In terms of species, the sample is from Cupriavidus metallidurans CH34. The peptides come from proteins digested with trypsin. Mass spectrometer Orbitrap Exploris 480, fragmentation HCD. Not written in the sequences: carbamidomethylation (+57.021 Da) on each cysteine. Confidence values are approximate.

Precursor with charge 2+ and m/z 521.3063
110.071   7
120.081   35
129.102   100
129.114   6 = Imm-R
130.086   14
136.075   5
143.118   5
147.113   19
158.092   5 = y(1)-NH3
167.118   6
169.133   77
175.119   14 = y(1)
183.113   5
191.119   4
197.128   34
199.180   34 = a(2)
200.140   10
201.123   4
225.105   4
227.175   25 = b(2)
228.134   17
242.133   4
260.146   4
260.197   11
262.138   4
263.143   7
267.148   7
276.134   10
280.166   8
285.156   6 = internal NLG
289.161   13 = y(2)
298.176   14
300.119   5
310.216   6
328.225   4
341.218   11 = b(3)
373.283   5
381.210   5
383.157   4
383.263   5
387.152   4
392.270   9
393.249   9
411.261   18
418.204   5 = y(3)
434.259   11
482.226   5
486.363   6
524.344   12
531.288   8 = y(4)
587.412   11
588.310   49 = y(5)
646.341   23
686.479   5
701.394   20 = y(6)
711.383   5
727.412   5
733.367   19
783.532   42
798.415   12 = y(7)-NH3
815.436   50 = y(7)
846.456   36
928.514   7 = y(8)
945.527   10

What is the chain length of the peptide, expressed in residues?
9 residues in total.

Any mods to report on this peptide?
None.

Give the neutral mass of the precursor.
Evaluating 2 × (m/z − 1.00728) gives 1040.598 Da.

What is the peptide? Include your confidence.
LLNLGLENR
Estimated confidence: confident, 99%
Likely interfering peptide: KMPVTILLK (2+), giving 147.113 is y(1), 260.197 is y(2), 373.283 is y(3), 486.363 is y(4), 587.412 is y(5), 686.479 is y(6), 783.532 is y(7)